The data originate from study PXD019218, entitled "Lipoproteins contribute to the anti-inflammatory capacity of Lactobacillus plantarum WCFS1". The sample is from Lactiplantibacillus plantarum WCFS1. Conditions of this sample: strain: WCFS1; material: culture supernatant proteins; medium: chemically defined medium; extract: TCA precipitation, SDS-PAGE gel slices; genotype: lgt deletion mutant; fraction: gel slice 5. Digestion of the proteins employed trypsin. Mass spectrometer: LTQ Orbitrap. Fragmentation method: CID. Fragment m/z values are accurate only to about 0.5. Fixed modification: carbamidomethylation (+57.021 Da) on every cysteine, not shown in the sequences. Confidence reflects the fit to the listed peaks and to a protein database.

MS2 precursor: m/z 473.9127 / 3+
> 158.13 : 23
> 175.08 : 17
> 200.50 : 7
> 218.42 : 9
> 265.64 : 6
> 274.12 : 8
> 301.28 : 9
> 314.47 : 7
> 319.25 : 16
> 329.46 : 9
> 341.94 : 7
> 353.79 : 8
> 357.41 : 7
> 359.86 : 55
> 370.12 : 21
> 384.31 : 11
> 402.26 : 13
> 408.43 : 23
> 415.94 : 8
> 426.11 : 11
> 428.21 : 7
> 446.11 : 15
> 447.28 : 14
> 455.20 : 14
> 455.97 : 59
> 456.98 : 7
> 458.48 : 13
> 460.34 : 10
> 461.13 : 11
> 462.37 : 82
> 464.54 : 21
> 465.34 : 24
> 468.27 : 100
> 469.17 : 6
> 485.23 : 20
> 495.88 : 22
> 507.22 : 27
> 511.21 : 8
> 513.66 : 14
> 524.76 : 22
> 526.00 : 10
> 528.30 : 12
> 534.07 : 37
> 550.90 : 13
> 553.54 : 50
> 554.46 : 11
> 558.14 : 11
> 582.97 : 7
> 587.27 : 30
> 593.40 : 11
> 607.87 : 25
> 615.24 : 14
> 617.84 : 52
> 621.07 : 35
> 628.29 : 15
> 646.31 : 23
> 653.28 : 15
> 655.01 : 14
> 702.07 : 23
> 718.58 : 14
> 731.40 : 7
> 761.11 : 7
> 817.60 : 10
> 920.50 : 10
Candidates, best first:
* NAKWSN[Deamidated]GDKVTAK [very strong, 98%]
Mods: deamidation on N6
Formula: C61H98N18O21
Theoretical neutral mass: 1418.7154 Da
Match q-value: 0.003
Source protein: Oligopeptide ABC transporter, substrate binding protein (oppA, F9UN51)
Residues: 101-113
Measured neutral mass: 1418.716 Da
Peak identities:
> 158.13 : 23 <?>
> 175.08 : 17 <?>
> 200.50 : 7 <?>
> 218.42 : 9 <?>
> 265.64 : 6 <?>
> 274.12 : 8 <?>
> 301.28 : 9 <?>
> 314.47 : 7 <?>
> 319.25 : 16 <y3>
> 329.46 : 9 <?>
> 341.94 : 7 <?>
> 353.79 : 8 <?>
> 357.41 : 7 <?>
> 359.86 : 55 <y7²⁺>
> 370.12 : 21 <?>
> 384.31 : 11 <?>
> 402.26 : 13 <?>
> 408.43 : 23 <?>
> 415.94 : 8 <?>
> 426.11 : 11 <?>
> 428.21 : 7 <?>
> 446.11 : 15 <?>
> 447.28 : 14 <?>
> 455.20 : 14 <?>
> 455.97 : 59 <?>
> 456.98 : 7 <?>
> 458.48 : 13 <?>
> 460.34 : 10 <?>
> 461.13 : 11 <y9²⁺>
> 462.37 : 82 <?>
> 464.54 : 21 <?>
> 465.34 : 24 <?>
> 468.27 : 100 <p-H2O³⁺>
> 469.17 : 6 <?>
> 485.23 : 20 <?>
> 495.88 : 22 <?>
> 507.22 : 27 <?>
> 511.21 : 8 <?>
> 513.66 : 14 <?>
> 524.76 : 22 <?>
> 526.00 : 10 <?>
> 528.30 : 12 <y5-H2O>
> 534.07 : 37 <?>
> 550.90 : 13 <?>
> 553.54 : 50 <y10²⁺>
> 554.46 : 11 <?>
> 558.14 : 11 <?>
> 582.97 : 7 <?>
> 587.27 : 30 <b5>
> 593.40 : 11 <?>
> 607.87 : 25 <?>
> 615.24 : 14 <?>
> 617.84 : 52 <y11²⁺>
> 621.07 : 35 <?>
> 628.29 : 15 <?>
> 646.31 : 23 <?>
> 653.28 : 15 <y12²⁺>
> 655.01 : 14 <?>
> 702.07 : 23 <?>
> 718.58 : 14 <y7>
> 731.40 : 7 <?>
> 761.11 : 7 <?>
> 817.60 : 10 <?>
> 920.50 : 10 <y9>